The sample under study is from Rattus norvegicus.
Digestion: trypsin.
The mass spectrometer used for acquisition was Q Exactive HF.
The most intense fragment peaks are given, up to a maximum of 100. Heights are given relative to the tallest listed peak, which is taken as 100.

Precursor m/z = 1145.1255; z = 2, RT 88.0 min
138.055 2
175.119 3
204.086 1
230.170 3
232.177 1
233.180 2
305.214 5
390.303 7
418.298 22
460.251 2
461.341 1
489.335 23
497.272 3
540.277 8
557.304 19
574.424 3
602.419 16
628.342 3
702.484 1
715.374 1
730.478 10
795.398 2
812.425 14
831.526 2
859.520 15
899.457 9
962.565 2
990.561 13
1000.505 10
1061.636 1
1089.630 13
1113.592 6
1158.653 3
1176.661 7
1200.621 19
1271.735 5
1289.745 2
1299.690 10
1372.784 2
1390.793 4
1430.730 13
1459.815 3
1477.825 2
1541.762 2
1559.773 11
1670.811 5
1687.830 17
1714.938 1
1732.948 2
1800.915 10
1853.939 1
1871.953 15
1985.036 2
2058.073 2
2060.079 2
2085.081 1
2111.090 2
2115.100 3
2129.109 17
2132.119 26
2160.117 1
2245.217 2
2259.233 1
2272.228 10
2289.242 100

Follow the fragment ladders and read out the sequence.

In neutral form, the 2+ precursor at m/z 1145.1255 has a mass of 2288.236 Da.

The y series goes from the C-terminus, and its starting value is water plus a proton (19.018):
y1 175.119: +156.101 = R
y(n) 460.251: +285.132 = a gap (could be E + R, or V + W, in either order)
y(n) 557.304: +97.053 = P
y(n) 628.342: +71.038 = A
y(n) 715.374: +87.032 = S
y(n) 812.425: +97.051 = P
y(n) 899.457: +87.032 = S
y(n) 1000.505: +101.048 = T
y(n) 1113.592: +113.087 = L/I
y(n) 1200.621: +87.029 = S
y(n) 1299.690: +99.069 = V
y(n) 1430.730: +131.040 = M
y(n) 1559.773: +129.043 = E
y(n) 1687.830: +128.057 = Q
y(n) 1800.915: +113.085 = L/I
y(n) 1871.953: +71.038 = A
From: last y ion; to: whole peptide (MH+); difference: 417.29 = L/I with the terminal +304.21

Series: b; read from: N-terminus; start: a proton (1.007):
b1 418.298: +417.291 = L/I with the terminal +304.21
b2 489.335: +71.037 = A
b3 602.419: +113.084 = L/I
b4 730.478: +128.059 = Q
b5 859.520: +129.042 = E
b6 990.561: +131.041 = M
b7 1089.630: +99.069 = V
b8 1176.661: +87.031 = S
b9 1289.745: +113.084 = L/I
b10 1390.793: +101.048 = T
b11 1477.825: +87.032 = S
b(n) 1732.948: +255.123 = a stretch of undetermined residues

These steps get as far as (tmtpro)-LALQEMVSLTSPSAP[285.132]R, leaving the gaps open. L stands for leucine or isoleucine, which have the same mass.

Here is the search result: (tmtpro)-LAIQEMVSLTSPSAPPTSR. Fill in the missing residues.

PTS weighs 285.132, for the gap of 285.132.
Peptide mass: 2288.237 Da (calculated).

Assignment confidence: 99%
Fragment matches: 175.119 y1, 460.251 y4, 557.304 y5, 628.342 y6, 715.374 y7, 812.425 y8, 899.457 y9, 1000.505 y10, 1113.592 y11, 1200.621 y12, 1299.690 y13, 1430.730 y14, 1559.773 y15, 1687.830 y16, 1800.915 y17, 1871.953 y18, 418.298 b1, 489.335 b2, 602.419 b3, 730.478 b4, 859.520 b5, 990.561 b6, 1089.630 b7, 1176.661 b8, 1289.745 b9, 1390.793 b10, 1477.825 b11, 1732.948 b14, 540.277 y5-NH3, 795.398 y8-NH3, 1541.762 y15-H2O, 1670.811 y16-NH3, 1853.939 y18-H2O, 1158.653 b8-H2O, 1271.735 b9-H2O, 1372.784 b10-H2O, 1459.815 b11-H2O, 1714.938 b14-H2O, 390.303 a1, 461.341 a2, 574.424 a3, 702.484 a4, 831.526 a5, 962.565 a6, 1061.636 a7, 2289.242 precursor, 305.214 tag ion